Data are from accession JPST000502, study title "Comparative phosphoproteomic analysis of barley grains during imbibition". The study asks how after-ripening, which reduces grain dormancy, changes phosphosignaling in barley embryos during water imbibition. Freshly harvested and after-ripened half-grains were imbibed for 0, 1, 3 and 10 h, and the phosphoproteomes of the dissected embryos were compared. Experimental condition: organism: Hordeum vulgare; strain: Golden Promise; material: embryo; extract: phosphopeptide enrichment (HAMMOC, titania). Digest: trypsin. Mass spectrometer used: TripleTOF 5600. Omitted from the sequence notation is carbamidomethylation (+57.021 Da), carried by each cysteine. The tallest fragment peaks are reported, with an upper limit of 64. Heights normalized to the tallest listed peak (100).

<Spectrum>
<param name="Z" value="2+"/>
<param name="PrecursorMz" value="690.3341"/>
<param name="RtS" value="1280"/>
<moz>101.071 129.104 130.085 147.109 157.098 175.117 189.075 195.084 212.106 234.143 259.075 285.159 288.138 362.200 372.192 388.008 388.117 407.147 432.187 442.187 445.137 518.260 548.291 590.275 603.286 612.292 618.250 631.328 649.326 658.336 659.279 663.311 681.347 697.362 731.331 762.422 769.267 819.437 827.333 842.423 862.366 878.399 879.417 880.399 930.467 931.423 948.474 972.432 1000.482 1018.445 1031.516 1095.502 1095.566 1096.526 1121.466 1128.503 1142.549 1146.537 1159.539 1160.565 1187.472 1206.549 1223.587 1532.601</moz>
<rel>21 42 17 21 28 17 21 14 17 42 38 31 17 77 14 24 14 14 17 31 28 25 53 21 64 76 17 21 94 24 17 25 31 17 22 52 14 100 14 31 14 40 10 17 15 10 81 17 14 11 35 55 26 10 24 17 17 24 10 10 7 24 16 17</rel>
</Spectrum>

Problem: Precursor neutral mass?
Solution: That works out to 1378.654 Da: (m/z − 1.00728) × 2.

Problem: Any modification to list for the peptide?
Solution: Yes, it is modified: oxidation on M4.

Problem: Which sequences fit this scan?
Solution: GVQM(+15.99)EGLTWGASK, firm

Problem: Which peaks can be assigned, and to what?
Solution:
mz,ion
101.071,Q immonium
129.104,a2
130.085,y1-NH3
157.098,b2
234.143,y2
285.159,b3
362.200,y4
432.187,b4
548.291,y5
603.286,y11-H2O^2+
612.292,y11^2+
618.250,b6
631.328,y6-H2O
649.326,y6
658.336,precursor-CH4SO^2+
731.331,b7
762.422,y7
819.437,y8
930.467,y9-H2O
948.474,y9
1031.516,y10-CH4SO
1095.502,y10
1128.503,b11-H2O
1146.537,b11
1206.549,y11-NH3
1223.587,y11

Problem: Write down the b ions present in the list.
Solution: b2, b3, b4, b6, b7 and b11.

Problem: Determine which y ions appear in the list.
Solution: y2, y4, y5, y6, y7, y8, y9, y10 and y11.

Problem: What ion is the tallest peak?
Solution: Assignment for m/z 819.437: y8, i.e. the last 8 residues (GLTWGASK), charge 1+.